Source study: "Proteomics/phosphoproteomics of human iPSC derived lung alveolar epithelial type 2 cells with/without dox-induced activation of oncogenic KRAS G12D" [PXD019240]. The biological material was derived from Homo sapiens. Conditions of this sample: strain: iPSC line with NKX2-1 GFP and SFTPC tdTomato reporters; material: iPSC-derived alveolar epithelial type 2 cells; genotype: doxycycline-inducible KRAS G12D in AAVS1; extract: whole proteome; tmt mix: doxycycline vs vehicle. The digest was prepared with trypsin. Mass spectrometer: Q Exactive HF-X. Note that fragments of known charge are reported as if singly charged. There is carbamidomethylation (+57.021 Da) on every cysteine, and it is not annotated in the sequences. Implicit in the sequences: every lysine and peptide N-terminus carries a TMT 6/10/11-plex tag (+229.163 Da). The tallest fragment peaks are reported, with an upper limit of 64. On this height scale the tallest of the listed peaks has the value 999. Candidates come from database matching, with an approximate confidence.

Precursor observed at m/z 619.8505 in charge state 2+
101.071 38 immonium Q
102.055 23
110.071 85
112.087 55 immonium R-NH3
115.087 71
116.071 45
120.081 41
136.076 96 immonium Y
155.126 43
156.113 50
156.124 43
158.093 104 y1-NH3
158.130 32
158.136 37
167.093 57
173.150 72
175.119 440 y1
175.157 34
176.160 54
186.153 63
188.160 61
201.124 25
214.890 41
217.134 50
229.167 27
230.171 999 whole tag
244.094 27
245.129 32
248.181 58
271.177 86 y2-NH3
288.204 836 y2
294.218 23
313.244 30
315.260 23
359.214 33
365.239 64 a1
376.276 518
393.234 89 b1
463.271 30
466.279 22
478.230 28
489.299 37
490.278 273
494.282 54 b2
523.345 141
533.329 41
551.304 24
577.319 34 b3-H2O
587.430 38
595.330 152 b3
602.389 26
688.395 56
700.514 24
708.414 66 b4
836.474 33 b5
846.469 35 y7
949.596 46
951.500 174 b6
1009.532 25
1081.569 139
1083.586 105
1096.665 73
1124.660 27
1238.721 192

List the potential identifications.
- YTTIQDLR (near certain, 99%)

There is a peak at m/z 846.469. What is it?
The annotation at m/z 846.469 is y7, which stands for the last 7 residues (TTIQDLR), charge 1+.

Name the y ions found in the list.
y1, y2 and y7.

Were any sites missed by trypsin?
No missed cleavages.